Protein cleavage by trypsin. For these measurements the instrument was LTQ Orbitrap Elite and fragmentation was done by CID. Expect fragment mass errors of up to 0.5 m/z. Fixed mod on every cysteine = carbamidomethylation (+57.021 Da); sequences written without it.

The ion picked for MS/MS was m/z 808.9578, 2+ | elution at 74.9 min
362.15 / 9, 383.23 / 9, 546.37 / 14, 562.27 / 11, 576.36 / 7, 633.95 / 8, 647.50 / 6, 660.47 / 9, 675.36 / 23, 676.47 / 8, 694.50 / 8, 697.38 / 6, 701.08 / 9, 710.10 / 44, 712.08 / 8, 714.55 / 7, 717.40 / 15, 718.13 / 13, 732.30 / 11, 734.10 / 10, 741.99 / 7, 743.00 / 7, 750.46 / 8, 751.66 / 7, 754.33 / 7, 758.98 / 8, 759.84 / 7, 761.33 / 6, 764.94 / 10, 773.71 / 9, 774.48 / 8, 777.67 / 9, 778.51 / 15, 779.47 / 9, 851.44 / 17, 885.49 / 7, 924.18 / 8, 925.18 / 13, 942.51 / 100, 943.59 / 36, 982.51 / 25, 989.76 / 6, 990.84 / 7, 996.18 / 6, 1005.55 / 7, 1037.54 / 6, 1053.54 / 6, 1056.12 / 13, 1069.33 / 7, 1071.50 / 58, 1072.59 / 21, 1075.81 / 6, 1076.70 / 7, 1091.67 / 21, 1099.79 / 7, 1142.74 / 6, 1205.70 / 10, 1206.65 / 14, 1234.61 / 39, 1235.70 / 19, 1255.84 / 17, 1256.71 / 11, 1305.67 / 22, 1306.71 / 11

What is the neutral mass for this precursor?
1615.901 Da. Working: subtract the proton mass 1.00728 from the m/z, then multiply by 2.

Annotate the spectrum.
362.15 (y4) | 383.23 (b4) | 546.37 (y6 or b5) | 647.50 (a6) | 675.36 (b6) | 676.47 (b6 M+1) | 710.10 (y13^2+) | 714.55 (y7-H2O) | 732.30 (y7) | 754.33 (b7-H2O) | 885.49 (b8) | 942.51 (y9) | 943.59 (y9 M+1) | 1071.50 (y10) | 1072.59 (y10 M+1) | 1142.74 (b10) | 1234.61 (y11) | 1235.70 (y11 M+1) | 1255.84 (b11) | 1256.71 (b11 M+1) | 1305.67 (y12) | 1306.71 (y12 M+1)

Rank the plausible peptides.
* VVIAYEPLWAIGTGK - 99%

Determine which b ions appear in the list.
b4, b6, b8, b10 and b11.

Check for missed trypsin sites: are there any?
Zero missed sites.

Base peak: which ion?
The peak at m/z 942.51 is assigned to y9, which represents the last 9 residues (PLWAIGTGK), charge 1+.